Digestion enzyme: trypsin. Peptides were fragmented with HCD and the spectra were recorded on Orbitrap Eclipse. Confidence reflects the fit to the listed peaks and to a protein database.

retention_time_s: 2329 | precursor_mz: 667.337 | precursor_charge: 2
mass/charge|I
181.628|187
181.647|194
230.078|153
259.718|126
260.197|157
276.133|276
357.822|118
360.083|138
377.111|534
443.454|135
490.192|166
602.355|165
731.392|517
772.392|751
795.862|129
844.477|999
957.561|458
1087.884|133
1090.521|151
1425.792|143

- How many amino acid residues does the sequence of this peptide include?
  Its length is 11 residues.

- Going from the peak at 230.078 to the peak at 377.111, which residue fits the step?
  The peaks are 147.033 apart, matching methionine (M) with oxidation with residue mass 147.035.

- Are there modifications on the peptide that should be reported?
  Yes, report oxidation on M3.

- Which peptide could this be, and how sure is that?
  NDM(+15.99)ILENDIIK
Reliability: confident
Could also be: none close

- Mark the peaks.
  {"y2": 260.20, "y5": 602.36, "y6": 731.39, "y7": 844.48, "y8": 957.56, "b2": 230.08, "b3": 377.11, "b4": 490.19, "b3-NH3": 360.08}

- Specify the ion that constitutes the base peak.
  The signal at m/z 844.477 is annotated y7: the last 7 residues (LENDIIK), charge 1+.

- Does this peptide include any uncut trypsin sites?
  No missed sites.